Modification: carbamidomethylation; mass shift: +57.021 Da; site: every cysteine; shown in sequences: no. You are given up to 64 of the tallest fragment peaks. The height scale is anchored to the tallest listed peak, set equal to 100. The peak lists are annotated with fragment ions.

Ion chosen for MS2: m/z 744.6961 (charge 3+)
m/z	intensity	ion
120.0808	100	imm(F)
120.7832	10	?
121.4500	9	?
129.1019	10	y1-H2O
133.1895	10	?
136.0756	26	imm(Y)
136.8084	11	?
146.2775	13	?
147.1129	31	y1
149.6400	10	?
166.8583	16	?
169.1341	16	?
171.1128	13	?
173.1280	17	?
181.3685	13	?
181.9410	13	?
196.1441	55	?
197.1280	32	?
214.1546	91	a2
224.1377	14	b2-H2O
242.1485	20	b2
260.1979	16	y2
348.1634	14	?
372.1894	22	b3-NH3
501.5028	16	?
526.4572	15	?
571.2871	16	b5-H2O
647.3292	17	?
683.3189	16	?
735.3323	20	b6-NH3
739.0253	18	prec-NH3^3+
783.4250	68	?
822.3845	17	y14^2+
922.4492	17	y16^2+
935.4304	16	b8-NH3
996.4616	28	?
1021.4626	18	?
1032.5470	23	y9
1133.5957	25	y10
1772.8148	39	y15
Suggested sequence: QIFAEYEAM(+15.99)TGKDIEETIK
How sure: highly likely
Modified residues: oxidation on M9
Share of listed intensity explained: 55%
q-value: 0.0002
From protein: Annexin (LOC113499683, A0A7E5W5V9)
Position in protein: 214-232
Neutral mass: 2231.066 Da
Stretches of unproven order: Q1-I2, Y6-M9, G11-T17

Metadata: The study's record names Spodoptera frugiperda and Trichoplusia ni. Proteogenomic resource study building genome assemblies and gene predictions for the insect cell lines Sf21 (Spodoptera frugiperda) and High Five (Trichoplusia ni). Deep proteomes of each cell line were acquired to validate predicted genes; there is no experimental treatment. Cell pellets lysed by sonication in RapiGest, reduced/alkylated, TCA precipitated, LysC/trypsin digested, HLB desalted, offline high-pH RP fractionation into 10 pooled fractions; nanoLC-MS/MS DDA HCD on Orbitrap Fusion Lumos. Sample details: strain: High Five; material: cells; extract: tryptic peptides, high pH reversed-phase prefractionated; method: MaxQuant Andromeda peak list, HCD FTMS. Digested with trypsin. The software merged each recognised isotope cluster into one peak at charge 1.